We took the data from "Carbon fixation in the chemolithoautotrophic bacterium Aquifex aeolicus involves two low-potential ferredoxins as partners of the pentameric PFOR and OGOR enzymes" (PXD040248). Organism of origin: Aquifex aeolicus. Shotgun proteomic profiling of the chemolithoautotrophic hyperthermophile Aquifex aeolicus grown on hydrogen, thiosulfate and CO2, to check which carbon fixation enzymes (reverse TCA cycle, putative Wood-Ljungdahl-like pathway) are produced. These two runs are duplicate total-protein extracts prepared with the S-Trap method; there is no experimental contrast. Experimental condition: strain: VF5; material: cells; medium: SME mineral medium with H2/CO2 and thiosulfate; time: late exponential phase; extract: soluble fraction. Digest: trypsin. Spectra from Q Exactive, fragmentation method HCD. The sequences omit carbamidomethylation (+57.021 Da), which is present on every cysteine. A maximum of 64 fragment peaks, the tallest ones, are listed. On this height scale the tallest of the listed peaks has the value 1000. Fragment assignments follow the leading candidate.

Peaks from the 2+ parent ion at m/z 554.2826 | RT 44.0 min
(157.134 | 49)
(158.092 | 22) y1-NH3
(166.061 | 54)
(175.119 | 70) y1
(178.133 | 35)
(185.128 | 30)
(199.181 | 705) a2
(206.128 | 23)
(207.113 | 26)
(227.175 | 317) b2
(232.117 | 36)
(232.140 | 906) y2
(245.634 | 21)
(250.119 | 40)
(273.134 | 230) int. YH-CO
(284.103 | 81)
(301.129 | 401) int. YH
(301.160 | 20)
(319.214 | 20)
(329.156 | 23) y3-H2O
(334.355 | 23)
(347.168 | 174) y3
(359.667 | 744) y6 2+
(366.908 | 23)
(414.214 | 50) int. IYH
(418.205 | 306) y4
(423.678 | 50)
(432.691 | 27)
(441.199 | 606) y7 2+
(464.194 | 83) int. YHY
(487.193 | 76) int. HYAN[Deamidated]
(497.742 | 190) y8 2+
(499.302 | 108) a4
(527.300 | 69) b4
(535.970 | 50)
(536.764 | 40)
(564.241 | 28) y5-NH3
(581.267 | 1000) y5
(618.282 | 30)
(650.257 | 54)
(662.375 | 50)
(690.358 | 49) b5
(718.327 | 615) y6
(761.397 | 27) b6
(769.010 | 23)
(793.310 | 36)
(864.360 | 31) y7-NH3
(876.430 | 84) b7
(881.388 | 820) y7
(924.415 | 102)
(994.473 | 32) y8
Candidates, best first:
1) LIYHYAN[Deamidated]GR, 99%
Elemental formula: C51H74N14O14
Calculated monoisotopic mass: 1106.5509 Da
Intensity explained: 89%
Source protein: Phosphoenolpyruvate synthase (ppsA, O67899)
Order not shown by the fragments: none